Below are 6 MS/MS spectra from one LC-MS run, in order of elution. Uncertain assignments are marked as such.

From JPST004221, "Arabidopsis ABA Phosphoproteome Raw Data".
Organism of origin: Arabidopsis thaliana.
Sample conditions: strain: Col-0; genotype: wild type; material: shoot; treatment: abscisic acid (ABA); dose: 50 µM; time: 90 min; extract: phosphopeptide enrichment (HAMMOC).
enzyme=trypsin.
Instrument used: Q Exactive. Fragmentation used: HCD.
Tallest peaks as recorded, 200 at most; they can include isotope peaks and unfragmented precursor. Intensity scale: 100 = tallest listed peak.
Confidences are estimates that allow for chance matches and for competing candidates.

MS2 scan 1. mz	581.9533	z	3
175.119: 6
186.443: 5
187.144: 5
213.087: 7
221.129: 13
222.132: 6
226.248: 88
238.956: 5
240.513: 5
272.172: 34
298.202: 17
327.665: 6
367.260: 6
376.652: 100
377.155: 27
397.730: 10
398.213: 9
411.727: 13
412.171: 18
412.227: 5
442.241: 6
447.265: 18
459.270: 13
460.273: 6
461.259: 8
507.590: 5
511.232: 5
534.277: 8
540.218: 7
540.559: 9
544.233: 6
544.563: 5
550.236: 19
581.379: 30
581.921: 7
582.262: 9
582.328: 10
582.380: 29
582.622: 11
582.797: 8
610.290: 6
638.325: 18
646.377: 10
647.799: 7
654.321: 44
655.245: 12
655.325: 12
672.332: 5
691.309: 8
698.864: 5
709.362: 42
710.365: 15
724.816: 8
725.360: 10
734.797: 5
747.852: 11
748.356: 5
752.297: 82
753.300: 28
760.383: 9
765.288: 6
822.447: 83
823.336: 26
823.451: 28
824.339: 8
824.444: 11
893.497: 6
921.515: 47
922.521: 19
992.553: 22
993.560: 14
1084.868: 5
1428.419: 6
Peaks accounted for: 175.119 y1 | 213.087 internal PD | 272.172 y2 | 327.665 y6-H3PO4 2+ | 376.652 y6 2+ | 377.155 y6 2+ 13C | 411.727 b9 2+ | 412.171 y7 2+ | 412.227 b9 2+ 13C | 442.241 y4-H3PO4 | 461.259 b10 2+ | 540.218 y4 | 638.325 b7 | 654.321 y6-H3PO4 | 655.245 y5 | 655.325 y6-H3PO4 13C | 709.362 b8 | 710.365 b8 13C | 725.360 y7-H3PO4 | 752.297 y6 | 753.300 y6 13C | 822.447 b9 | 823.336 y7 | 823.451 b9 13C | 824.339 y7 13C | 921.515 b10 | 922.521 b10 13C | 992.553 b11 | 993.560 b11 13C
Shortlist:
#1 AASTHGIALVAPDTS(ph)PR (confidence 90%)
#2 AASTHGIALVAPDT(ph)SPR (confidence 10%)
Same sequence; the site is what is uncertain.
Elemental formula: C71H119N22O27P | Error: +1.6 ppm

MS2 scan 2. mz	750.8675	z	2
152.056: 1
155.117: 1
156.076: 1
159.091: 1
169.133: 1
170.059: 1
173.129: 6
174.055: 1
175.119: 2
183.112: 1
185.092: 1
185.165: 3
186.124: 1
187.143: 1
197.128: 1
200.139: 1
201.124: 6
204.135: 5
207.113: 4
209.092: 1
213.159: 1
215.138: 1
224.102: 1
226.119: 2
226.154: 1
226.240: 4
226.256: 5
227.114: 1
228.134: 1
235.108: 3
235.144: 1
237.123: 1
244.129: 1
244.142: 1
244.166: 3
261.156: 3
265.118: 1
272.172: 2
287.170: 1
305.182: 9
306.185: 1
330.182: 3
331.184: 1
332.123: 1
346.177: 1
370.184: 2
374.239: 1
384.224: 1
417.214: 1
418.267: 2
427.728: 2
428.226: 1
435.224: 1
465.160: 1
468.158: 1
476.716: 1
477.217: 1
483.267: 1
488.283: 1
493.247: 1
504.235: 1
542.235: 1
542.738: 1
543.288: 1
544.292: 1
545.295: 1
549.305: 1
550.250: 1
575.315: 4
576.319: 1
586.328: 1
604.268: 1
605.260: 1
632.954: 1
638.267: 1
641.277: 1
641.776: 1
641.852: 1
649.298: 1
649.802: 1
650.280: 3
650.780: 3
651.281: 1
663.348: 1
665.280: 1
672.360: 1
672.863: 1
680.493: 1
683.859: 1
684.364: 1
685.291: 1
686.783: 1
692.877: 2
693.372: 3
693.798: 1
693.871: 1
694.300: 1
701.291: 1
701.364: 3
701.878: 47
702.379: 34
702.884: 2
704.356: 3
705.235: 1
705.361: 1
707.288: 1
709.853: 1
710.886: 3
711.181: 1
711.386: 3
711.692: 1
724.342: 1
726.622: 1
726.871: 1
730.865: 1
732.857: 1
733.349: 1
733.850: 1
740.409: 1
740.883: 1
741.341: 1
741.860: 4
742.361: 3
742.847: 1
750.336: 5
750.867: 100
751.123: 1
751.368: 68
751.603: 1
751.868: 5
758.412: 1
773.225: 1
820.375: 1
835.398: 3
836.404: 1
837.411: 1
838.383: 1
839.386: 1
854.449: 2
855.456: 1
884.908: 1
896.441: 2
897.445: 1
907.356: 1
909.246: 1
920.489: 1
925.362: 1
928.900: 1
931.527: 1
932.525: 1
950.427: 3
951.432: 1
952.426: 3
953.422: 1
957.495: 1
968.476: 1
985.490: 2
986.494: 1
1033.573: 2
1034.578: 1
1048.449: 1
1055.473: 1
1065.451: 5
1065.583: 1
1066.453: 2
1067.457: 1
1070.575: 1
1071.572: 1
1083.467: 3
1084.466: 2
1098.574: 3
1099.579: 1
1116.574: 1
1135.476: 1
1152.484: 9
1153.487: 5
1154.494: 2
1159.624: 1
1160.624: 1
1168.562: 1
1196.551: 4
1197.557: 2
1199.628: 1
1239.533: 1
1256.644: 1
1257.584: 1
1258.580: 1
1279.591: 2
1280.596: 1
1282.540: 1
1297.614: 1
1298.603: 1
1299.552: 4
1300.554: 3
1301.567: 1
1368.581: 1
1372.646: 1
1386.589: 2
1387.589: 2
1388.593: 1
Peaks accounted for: 186.124 y2-H2O | 187.143 internal IT-CO | 197.128 internal IT-H2O | 200.139 internal LN-CO | 204.135 y2 | 215.138 internal IT | 227.114 b2-NH3 | 228.134 internal LN | 244.142 b2 | 287.170 y3-H2O | 305.182 y3 | 306.185 y3 13C | 370.184 b4-H3PO4 | 418.267 y4 | 427.728 b9-H3PO4 2+ | 428.226 b9-H3PO4 2+ 13C | 468.158 b4 | 476.716 b9 2+ | 477.217 b9 2+ 13C | 483.267 b5-H3PO4 | 493.247 b10-H3PO4 2+ | 542.235 b10 2+ | 542.738 b10 2+ 13C | 549.305 y5 | 638.267 b6 | 649.298 b12 2+ | 649.802 b12 2+ 13C | 663.348 y6 | 701.878 precursor-H3PO4 2+ | 702.379 precursor-H3PO4 2+ 13C | 702.884 precursor-H3PO4 2+ 13C2 | 707.288 b7-H2O | 740.409 b8-H3PO4 | 741.860 precursor-H2O 2+ | 742.361 precursor-H2O 2+ 13C | 750.867 precursor 2+ | 751.368 precursor 2+ 13C | 751.868 precursor 2+ 13C2 | 820.375 b8-H2O | 838.383 b8 | 839.386 b8 13C | 854.449 b9-H3PO4 | 855.456 b9-H3PO4 13C | 920.489 y9 | 952.426 b9 | 953.422 b9 13C | 985.490 b10-H3PO4 | 986.494 b10-H3PO4 13C | 1033.573 y10 | 1034.578 y10 13C | 1055.473 a10 | 1065.451 b10-H2O | 1066.453 b10-H2O 13C | 1067.457 b10-H2O 13C2 | 1083.467 b10 | 1084.466 b10 13C | 1098.574 b11-H3PO4 | 1099.579 b11-H3PO4 13C | 1159.624 y12-H3PO4 | 1160.624 y12-H3PO4 13C | 1168.562 a11 | 1196.551 b11 | 1197.557 b11 13C | 1199.628 b12-H3PO4 | 1256.644 b13-H3PO4 | 1257.584 y12 | 1258.580 y12 13C | 1279.591 b12-H2O | 1280.596 b12-H2O 13C
Shortlist:
#1 SRGS(ph)LGSLNMITGK (confidence 95%)
#2 S(ph)RGSLGSLNMITGK (confidence 5%)
Same sequence; the site is what is uncertain.
Elemental formula: C58H106N19O23PS | Error: +2.5 ppm | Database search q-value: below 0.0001
Another precursor seems to contribute: LSFSDDMESNLNK/2 at m/z 750.34, with 201.124 b2 | 261.156 y2 | 374.239 y3 | 435.224 b4 | 488.283 y4 | 550.250 b5 | 575.315 y5 | 665.280 b6 | 704.356 y6 | 835.398 y7 | 925.362 b8 | 950.427 y8 | 1152.484 y10 | 1299.552 y11 | 1386.589 y12

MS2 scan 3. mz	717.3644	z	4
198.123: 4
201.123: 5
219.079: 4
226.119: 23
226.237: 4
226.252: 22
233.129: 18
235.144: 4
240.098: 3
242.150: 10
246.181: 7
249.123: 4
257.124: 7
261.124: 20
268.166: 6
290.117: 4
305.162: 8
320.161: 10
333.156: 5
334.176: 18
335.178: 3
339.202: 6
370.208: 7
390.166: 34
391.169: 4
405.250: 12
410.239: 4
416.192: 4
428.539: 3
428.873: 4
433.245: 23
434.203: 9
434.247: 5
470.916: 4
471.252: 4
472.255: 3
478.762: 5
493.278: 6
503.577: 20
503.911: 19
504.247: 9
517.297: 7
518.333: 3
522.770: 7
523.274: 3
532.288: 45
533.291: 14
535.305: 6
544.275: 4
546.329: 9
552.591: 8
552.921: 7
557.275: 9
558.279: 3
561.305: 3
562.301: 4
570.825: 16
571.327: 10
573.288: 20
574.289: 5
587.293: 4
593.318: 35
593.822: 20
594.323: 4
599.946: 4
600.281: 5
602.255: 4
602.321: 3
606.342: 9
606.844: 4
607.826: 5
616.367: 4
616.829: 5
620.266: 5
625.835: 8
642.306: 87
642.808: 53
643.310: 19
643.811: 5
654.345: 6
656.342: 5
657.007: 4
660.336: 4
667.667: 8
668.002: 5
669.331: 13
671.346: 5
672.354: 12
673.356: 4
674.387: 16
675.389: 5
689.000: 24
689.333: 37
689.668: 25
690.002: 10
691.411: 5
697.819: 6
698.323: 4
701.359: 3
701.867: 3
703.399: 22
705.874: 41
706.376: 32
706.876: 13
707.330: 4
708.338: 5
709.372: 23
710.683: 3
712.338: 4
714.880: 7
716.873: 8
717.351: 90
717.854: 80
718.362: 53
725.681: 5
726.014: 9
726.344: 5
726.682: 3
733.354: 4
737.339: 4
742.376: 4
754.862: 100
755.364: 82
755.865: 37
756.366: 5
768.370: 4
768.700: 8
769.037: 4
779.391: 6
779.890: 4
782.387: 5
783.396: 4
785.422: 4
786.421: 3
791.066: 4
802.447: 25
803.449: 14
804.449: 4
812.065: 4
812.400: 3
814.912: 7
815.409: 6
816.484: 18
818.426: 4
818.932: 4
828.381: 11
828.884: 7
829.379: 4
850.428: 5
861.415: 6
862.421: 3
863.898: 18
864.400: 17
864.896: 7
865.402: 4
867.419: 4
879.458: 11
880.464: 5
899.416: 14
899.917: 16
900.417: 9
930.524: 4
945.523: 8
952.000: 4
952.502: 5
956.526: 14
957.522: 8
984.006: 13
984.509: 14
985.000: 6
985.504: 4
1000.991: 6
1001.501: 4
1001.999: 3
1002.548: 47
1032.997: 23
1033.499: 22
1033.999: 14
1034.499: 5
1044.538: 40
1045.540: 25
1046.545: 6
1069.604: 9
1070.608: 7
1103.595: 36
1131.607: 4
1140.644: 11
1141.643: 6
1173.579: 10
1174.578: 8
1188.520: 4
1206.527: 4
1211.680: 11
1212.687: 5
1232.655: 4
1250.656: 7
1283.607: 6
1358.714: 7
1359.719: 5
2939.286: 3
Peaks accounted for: 198.123 internal QP-CO | 219.079 internal AM(ox) | 226.119 internal QP | 233.129 internal PY-CO | 242.150 internal LQ | 257.124 internal QQ | 261.124 internal PY | 268.166 internal PGL | 290.117 internal AAM(ox) | 320.161 internal GYV | 334.176 b3 | 335.178 b3 13C | 339.202 internal PGLA | 370.208 internal LQQ | 405.250 a4 | 410.239 internal PGLAA | 428.539 y10 3+ | 428.873 y10 3+ 13C | 433.245 b4 | 434.247 b4 13C | 503.577 y12 3+ | 503.911 y12 3+ 13C | 504.247 y12 3+ 13C2 | 518.333 a5 | 532.288 y4 | 533.291 y4 13C | 546.329 b5 | 552.591 y13 3+ | 552.921 y13 3+ 13C | 557.275 internal PGLAAM(ox) | 558.279 internal PGLAAM(ox) 13C | 593.318 y10-H3PO4 2+ | 593.822 y10-H3PO4 2+ 13C | 594.323 y10-H3PO4 2+ 13C2 | 599.946 y15 3+ | 600.281 y15 3+ 13C | 642.306 y10 2+ | 642.808 y10 2+ 13C | 643.310 y10 2+ 13C2 | 643.811 y10 2+ 13C3 | 674.387 b6 | 675.389 b6 13C | 689.000 y18 3+ | 689.333 y18 3+ 13C | 689.668 y18 3+ 13C2 | 690.002 y18 3+ 13C3 | 697.819 y11-NH3 2+ | 698.323 y11-NH3 2+ 13C | 701.359 precursor-CH4SO 4+ | 705.874 y12-H3PO4 2+ | 706.376 y12-H3PO4 2+ 13C | 706.876 y12-H3PO4 2+ 13C2 | 754.862 y12 2+ | 755.364 y12 2+ 13C | 755.865 y12 2+ 13C2 | 756.366 y12 2+ 13C3 | 779.391 y13-H3PO4 2+ | 779.890 y13-H3PO4 2+ 13C | 785.422 b7-NH3 | 786.421 b7-NH3 13C | 802.447 b7 | 803.449 b7 13C | 804.449 b7 13C2 | 812.065 y21 3+ | 812.400 y21 3+ 13C | 814.912 y14-H3PO4 2+ | 815.409 y14-H3PO4 2+ 13C | 828.381 y13 2+ | 828.884 y13 2+ 13C | 829.379 y13 2+ 13C2 | 850.428 y15-H3PO4 2+ | 863.898 y14 2+ | 864.400 y14 2+ 13C | 864.896 y14 2+ 13C2 | 865.402 y14 2+ 13C3 | 867.419 y15-CH4SO 2+ | 899.416 y15 2+ | 899.917 y15 2+ 13C | 900.417 y15 2+ 13C2 | 956.526 b9 | 957.522 b9 13C | 984.006 y18-H3PO4 2+ | 984.509 y18-H3PO4 2+ 13C | 1000.991 y18-CH4SO 2+ | 1001.501 y18-CH4SO 2+ 13C | 1001.999 y18-CH4SO 2+ 13C2 | 1032.997 y18 2+ | 1033.499 y18 2+ 13C | 1033.999 y18 2+ 13C2 | 1034.499 y18 2+ 13C3 | 1069.604 b10 | 1070.608 b10 13C | 1140.644 b11 | 1141.643 b11 13C | 1211.680 b12 | 1212.687 b12 13C | 1283.607 y10 | 1358.714 b13 | 1359.719 b13 13C
Shortlist:
#1 IGYVLQQPGLAAM(ox)PQPPPRHS(ph)PPYR (confidence 99%)
Elemental formula: C127H197N36O36PS | Error: +4.7 ppm | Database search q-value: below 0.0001

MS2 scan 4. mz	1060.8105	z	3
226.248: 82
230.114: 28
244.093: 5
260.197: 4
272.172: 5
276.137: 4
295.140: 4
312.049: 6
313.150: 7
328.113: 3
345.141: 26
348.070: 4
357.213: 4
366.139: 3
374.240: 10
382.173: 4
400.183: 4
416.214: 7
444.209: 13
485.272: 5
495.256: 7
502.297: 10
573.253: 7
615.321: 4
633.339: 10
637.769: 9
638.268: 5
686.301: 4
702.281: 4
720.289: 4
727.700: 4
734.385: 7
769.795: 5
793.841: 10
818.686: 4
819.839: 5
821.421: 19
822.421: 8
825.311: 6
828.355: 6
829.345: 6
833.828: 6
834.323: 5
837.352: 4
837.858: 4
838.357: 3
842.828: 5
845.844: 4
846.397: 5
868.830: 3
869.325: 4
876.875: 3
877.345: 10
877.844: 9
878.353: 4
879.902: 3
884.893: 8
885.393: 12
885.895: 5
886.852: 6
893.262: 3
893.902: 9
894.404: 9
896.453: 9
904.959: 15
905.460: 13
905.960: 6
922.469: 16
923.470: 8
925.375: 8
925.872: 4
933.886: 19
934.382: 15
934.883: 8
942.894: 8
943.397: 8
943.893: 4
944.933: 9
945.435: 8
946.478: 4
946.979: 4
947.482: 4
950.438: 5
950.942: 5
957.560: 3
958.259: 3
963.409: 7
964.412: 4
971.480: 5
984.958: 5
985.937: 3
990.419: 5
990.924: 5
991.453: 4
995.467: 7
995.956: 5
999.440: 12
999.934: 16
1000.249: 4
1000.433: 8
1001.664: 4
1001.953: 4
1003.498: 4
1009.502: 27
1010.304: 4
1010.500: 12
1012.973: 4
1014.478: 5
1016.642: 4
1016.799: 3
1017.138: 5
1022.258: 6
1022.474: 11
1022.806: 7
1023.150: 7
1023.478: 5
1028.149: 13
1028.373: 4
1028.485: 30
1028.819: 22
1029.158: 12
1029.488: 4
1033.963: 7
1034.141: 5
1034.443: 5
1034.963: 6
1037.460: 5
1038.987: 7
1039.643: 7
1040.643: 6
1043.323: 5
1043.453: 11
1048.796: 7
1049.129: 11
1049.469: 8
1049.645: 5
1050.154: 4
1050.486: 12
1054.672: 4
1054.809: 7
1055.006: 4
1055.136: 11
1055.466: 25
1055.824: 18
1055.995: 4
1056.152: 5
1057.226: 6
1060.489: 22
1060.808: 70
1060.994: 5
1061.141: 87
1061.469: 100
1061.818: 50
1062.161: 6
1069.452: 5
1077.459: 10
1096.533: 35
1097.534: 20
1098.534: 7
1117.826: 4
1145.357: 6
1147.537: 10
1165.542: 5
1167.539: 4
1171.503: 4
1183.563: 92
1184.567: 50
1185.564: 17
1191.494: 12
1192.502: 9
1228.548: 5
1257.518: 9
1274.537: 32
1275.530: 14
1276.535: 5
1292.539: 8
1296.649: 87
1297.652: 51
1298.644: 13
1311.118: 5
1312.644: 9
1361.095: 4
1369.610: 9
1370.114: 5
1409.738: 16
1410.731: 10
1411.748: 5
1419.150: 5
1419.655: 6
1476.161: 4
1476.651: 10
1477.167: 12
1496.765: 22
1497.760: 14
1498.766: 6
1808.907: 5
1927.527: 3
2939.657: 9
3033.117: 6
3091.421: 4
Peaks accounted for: 230.114 b2 | 244.093 internal QD | 260.197 y2 | 276.137 internal M(ox)K | 295.140 internal PSQ-H2O | 313.150 internal PSQ | 328.113 b3-NH3 | 345.141 b3 | 357.213 y3-NH3 | 374.240 y3 | 400.183 internal PSQS | 416.214 a4 | 444.209 b4 | 485.272 y4-NH3 | 502.297 y4 | 573.253 b5 | 633.339 y5 | 637.769 b11-H3PO4 2+ | 638.268 b11-H3PO4 2+ 13C | 686.301 b12-H3PO4 2+ | 702.281 b6-H2O | 720.289 b6 | 734.385 y6 | 769.795 b13-H2O 2+ | 793.841 b14-H3PO4 2+ | 821.421 y7 | 822.421 y7 13C | 833.828 b14-H2O 2+ | 834.323 b14-H2O 2+ 13C | 837.352 b15-H3PO4 2+ | 837.858 b15-H3PO4 2+ 13C | 838.357 b15-H3PO4 2+ 13C2 | 842.828 b14 2+ | 877.345 b15-H2O 2+ | 877.844 b15-H2O 2+ 13C | 878.353 b15-H2O 2+ 13C2 | 893.902 b16-H3PO4 2+ | 894.404 b16-H3PO4 2+ 13C | 896.453 y17-NH3 2+ | 904.959 y17 2+ | 905.460 y17 2+ 13C | 905.960 y17 2+ 13C2 | 922.469 y8 | 923.470 y8 13C | 933.886 b16-H2O 2+ | 934.382 b16-H2O 2+ 13C | 934.883 b16-H2O 2+ 13C2 | 942.894 b16 2+ | 943.397 b16 2+ 13C | 943.893 b16 2+ 13C2 | 946.478 y18-H3PO4 2+ | 946.979 y18-H3PO4 2+ 13C | 947.482 y18-H3PO4 2+ 13C2 | 950.438 b17-H3PO4 2+ | 950.942 b17-H3PO4 2+ 13C | 963.409 b8 | 964.412 b8 13C | 990.419 b17-H2O 2+ | 990.924 b17-H2O 2+ 13C | 995.467 y18 2+ | 999.440 b17 2+ | 999.934 b17 2+ 13C | 1000.433 b17 2+ 13C2 | 1003.498 y19-H3PO4 2+ | 1009.502 y9 | 1010.500 y9 13C | 1028.149 precursor-H3PO4 3+ | 1028.485 precursor-H3PO4 3+ 13C | 1028.819 precursor-H3PO4 3+ 13C2 | 1029.158 precursor-H3PO4 3+ 13C3 | 1034.443 b18-NH3 2+ | 1054.809 precursor-H2O 3+ | 1055.136 precursor-H2O 3+ 13C | 1055.466 precursor-H2O 3+ 13C2 | 1060.808 precursor 3+ | 1061.141 precursor 3+ 13C | 1061.469 precursor 3+ 13C2 | 1077.459 b9 | 1096.533 y10 | 1097.534 y10 13C | 1098.534 y10 13C2 | 1165.542 y11-H2O | 1171.503 b21-H2O 2+ | 1183.563 y11 | 1184.567 y11 13C | 1185.564 y11 13C2 | 1191.494 b10 | 1192.502 b10 13C | 1274.537 b23 2+ | 1296.649 y12 | 1297.652 y12 13C | 1298.644 y12 13C2 | 1409.738 y13 | 1410.731 y13 13C | 1476.161 y26 2+ | 1476.651 y26 2+ 13C | 1496.765 y14 | 1497.760 y14 13C | 1498.766 y14 13C2 | 1808.907 y17
Shortlist:
#1 TQDVEM(ox)KDNNT(ph)PSQSIISSSTSTMQNLK (confidence 98%)
Elemental formula: C124H211N36O55PS2 | Error: +3.1 ppm | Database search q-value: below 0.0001

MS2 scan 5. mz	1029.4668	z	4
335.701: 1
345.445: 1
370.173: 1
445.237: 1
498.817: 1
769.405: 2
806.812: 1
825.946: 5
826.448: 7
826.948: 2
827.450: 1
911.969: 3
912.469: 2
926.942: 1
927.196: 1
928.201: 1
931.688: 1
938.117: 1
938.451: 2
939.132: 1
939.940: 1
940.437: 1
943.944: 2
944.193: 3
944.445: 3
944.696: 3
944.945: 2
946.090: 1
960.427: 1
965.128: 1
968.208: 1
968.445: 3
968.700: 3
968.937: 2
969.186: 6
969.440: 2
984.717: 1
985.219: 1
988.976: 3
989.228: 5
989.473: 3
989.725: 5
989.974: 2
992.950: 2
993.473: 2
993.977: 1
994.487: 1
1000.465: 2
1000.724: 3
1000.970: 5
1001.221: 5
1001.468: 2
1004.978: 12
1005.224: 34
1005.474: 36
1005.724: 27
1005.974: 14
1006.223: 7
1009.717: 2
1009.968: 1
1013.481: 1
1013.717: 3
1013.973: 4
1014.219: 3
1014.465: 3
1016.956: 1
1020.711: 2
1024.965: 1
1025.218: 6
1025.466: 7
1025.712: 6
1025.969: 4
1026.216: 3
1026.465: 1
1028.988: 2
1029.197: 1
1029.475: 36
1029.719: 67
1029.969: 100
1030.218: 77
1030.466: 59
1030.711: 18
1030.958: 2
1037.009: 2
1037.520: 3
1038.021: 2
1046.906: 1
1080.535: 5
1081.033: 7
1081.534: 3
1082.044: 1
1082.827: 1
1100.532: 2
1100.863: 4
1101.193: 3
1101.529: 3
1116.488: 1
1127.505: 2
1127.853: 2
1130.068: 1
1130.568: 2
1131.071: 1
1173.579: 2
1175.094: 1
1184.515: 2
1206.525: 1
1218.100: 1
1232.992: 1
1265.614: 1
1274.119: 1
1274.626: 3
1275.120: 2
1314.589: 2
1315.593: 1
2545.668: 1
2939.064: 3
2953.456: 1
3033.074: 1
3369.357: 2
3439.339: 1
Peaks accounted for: 769.405 y13 2+ | 825.946 y14 2+ | 826.448 y14 2+ 13C | 826.948 y14 2+ 13C2 | 827.450 y14 2+ 13C3 | 911.969 y16 2+ | 912.469 y16 2+ 13C | 938.117 y25 3+ | 938.451 y25 3+ 13C | 1004.978 precursor-H3PO4 4+ | 1005.224 precursor-H3PO4 4+ 13C | 1005.474 precursor-H3PO4 4+ 13C2 | 1005.724 precursor-H3PO4 4+ 13C3 | 1024.965 precursor-H2O 4+ | 1025.218 precursor-NH3 4+ | 1025.466 precursor-NH3 4+ 13C | 1025.712 precursor-NH3 4+ 13C2 | 1025.969 precursor-NH3 4+ 13C3 | 1029.475 precursor 4+ | 1029.719 precursor 4+ 13C | 1029.969 precursor 4+ 13C2 | 1030.218 precursor 4+ 13C3 | 1037.009 y18 2+ | 1037.520 y18 2+ 13C | 1038.021 y18 2+ 13C2 | 1080.535 y19 2+ | 1081.033 y19 2+ 13C | 1081.534 y19 2+ 13C2 | 1082.044 y19 2+ 13C3 | 1100.532 y29 3+ | 1100.863 y29 3+ 13C | 1101.193 y29 3+ 13C2 | 1101.529 y29 3+ 13C3 | 1130.068 y20 2+ | 1130.568 y20 2+ 13C | 1131.071 y20 2+ 13C2 | 1173.579 y21 2+ | 1232.992 b21 2+ | 1265.614 y23-NH3 2+ | 1274.119 y23 2+ | 1274.626 y23 2+ 13C | 1275.120 y23 2+ 13C2
Shortlist:
#1 FPS(ph)M(ox)EKPQFDHQNSSVSSYGDLPELQRPETSPLDR (confidence 80%)
#2 FPSM(ox)EKPQFDHQNS(ph)SVSSYGDLPELQRPETSPLDR (confidence 5%)
Same sequence; the site is what is uncertain.

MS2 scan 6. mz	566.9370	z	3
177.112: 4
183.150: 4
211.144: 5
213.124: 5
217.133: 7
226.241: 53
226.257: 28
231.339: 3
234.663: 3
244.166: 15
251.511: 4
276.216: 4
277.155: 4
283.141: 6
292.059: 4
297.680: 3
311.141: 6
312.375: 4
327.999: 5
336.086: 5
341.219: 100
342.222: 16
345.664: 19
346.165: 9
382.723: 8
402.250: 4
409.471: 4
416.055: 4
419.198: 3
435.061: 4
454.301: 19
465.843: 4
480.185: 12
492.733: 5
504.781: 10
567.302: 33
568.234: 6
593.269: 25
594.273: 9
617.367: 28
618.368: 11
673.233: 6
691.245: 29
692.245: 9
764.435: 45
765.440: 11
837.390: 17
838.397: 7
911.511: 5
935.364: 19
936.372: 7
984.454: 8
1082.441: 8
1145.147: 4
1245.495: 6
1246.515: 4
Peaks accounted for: 183.150 internal LP-CO | 211.144 internal LP | 244.166 y2 | 277.155 internal YL | 311.141 internal FY | 341.219 y3 | 342.222 y3 13C | 345.664 b7-H3PO4 2+ | 346.165 b7-H3PO4 2+ 13C | 382.723 y6 2+ | 419.198 b8-H3PO4 2+ | 454.301 y4 | 480.185 b5-H3PO4 | 492.733 b9-H3PO4 2+ | 504.781 y8 2+ | 593.269 b6-H3PO4 | 594.273 b6-H3PO4 13C | 617.367 y5 | 618.368 y5 13C | 673.233 b6-H2O | 691.245 b6 | 692.245 b6 13C | 764.435 y6 | 765.440 y6 13C | 837.390 b8-H3PO4 | 838.397 b8-H3PO4 13C | 911.511 y7 | 935.364 b8 | 936.372 b8 13C | 984.454 b9-H3PO4 | 1082.441 b9 | 1245.495 b10
Shortlist:
#1 S(ph)TGHDLPFFYLPPK (confidence 80%)
#2 ST(ph)GHDLPFFYLPPK (confidence 15%)
Same sequence; the site is what is uncertain.